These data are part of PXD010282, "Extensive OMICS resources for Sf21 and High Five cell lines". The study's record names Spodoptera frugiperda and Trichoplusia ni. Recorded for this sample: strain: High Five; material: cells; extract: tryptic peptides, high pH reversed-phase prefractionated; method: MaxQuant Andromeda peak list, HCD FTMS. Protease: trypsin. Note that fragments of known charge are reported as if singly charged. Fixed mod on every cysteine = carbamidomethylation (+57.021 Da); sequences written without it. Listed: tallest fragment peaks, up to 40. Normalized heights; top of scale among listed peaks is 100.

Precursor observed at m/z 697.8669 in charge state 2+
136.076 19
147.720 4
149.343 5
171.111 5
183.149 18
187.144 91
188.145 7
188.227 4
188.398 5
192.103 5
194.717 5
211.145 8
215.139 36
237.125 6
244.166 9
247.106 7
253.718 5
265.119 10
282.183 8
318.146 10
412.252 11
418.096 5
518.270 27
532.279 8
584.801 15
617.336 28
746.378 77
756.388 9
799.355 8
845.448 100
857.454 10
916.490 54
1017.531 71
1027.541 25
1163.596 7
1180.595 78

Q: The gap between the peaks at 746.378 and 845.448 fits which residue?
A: The step is 99.070; valine (V) has residue mass 99.068 and matches it.

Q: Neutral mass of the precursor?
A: A neutral mass of 1393.719 Da follows from (m/z − 1.00728) × 2.

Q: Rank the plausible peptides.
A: TIYTAVEVTAGNR - high

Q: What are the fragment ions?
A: y5 at 518.270 | y6 at 617.336 | y7 at 746.378 | y8 at 845.448 | y9 at 916.490 | y10 at 1017.531 | y11 at 1180.595 | b2 at 215.139 | b5-H2O at 532.279 | a2 at 187.144 | internal-YT-CO at 237.125 | internal-YT-H2O at 247.106 | internal-YT at 265.119 | Imm-Y at 136.076

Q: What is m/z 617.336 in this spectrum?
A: The identity of the m/z 617.336 peak is y6: the last 6 residues (VTAGNR), charge 1+.

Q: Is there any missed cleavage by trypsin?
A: No site was missed.

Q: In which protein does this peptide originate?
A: Structural maintenance of chromosomes protein (LOC118276240, A0A9R0DEU8, Spodoptera frugiperda), residues 546 to 558; the same sequence is also encoded elsewhere (other genes: 2).